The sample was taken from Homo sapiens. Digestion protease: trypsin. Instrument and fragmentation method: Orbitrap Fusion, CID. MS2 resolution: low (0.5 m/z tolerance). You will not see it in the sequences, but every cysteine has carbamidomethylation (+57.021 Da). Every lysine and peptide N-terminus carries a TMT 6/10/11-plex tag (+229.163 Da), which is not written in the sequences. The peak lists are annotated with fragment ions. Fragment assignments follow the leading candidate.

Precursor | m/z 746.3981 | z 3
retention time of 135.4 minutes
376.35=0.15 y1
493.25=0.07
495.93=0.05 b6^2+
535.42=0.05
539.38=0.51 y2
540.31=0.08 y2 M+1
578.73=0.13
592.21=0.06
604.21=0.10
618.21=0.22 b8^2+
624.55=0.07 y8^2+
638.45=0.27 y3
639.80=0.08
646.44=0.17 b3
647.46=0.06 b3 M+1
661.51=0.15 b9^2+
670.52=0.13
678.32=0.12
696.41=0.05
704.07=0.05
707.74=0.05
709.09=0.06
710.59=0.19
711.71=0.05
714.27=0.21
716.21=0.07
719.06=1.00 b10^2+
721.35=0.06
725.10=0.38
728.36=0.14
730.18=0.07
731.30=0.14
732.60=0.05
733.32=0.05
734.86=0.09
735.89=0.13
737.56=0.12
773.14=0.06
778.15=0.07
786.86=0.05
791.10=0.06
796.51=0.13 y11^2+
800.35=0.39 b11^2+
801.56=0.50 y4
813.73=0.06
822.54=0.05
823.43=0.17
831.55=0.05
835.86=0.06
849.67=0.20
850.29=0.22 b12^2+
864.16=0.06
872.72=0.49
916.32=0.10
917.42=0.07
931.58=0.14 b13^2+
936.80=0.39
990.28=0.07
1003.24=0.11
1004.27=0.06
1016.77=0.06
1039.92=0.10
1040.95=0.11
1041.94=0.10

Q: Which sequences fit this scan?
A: {"RFIPCSPFSDYVYK": 0.99}